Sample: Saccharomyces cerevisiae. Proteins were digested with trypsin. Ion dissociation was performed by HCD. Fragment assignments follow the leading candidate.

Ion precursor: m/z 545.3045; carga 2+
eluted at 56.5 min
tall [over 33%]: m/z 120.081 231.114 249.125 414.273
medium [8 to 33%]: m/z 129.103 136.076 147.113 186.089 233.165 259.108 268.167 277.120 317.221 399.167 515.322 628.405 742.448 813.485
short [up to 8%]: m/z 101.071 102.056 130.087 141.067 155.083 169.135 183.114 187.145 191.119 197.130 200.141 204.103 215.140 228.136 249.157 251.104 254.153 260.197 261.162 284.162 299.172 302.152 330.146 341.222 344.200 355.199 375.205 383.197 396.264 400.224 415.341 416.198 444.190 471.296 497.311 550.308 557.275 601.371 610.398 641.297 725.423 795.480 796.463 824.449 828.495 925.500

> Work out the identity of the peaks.
147.113 -> y1 +K; 260.197 -> y2 +L; 317.221 -> y3 +G; 414.273 -> y4 +P; 515.322 -> y5 +T; 628.405 -> y6 +L; 742.448 -> y7 +N; 813.485 -> y8 +A; 277.120 -> b2 +EF; 129.103 -> y1-18; 130.087 -> y1-17; 396.264 -> y4-18; 497.311 -> y5-18; 249.157 -> y5-18(2+); 610.398 -> y6-18; 725.423 -> y7-17; 795.480 -> y8-18; 796.463 -> y8-17; 259.108 -> b2-18; 330.146 -> b3-18; 444.190 -> b4-18; 557.275 -> b5-18; 102.056 -> a1; 249.125 -> a2; 155.083 -> internal PG; 186.089 -> internal AN; 187.145 -> internal LT-28; 197.130 -> internal LT-18; 200.141 -> internal NL-28; 215.140 -> internal LT; 228.136 -> internal NL; 268.167 -> internal PGL; 299.172 -> internal ANL; 120.081 -> immonium F

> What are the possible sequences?
EFANLTPGLK (firm, 99%)

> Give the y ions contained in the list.
y1, y2, y3, y4, y5, y6, y7 and y8.

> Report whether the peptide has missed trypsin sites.
Zero missed sites.

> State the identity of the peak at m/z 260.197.
It is y2 at m/z 260.197: the last 2 residues (LK), charge 1+.